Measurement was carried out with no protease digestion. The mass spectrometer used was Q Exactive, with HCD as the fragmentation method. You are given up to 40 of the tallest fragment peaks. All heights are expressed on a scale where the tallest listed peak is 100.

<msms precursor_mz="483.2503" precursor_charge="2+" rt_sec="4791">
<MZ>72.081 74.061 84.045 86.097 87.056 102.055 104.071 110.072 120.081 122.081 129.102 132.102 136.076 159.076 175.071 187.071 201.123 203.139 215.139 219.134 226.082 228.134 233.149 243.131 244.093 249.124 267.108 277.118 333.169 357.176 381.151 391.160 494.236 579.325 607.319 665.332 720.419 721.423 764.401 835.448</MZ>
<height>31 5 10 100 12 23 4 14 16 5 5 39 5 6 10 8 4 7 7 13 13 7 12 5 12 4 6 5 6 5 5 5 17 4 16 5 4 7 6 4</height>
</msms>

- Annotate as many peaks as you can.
  132.102 y(1)+ +L, 219.134 y(2)+ +S, 277.118 b(2)+ +FE, 391.160 b(3)+ +N, 201.123 y(2)-H2O+, 249.124 a(2)+, 175.071 int. SS, 226.082 int. EN-H2O, 228.134 int. NL, 244.093 int. EN, 357.176 int. ENL, 72.081 imm(V), 84.045 imm(E-H2O), 86.097 imm(L/I), 87.056 imm(N), 102.055 imm(E), 120.081 imm(F)

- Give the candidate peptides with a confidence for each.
  FENLGVSSL (0.95)

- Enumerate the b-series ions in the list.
  b2 and b3.

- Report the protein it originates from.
  Deoxynucleoside triphosphate triphosphohydrolase SAMHD1 (SAMHD1, Q9Y3Z3), residues 86 to 94.

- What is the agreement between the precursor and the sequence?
  Calculation gives m/z 483.2506, hence an error of -0.5 ppm.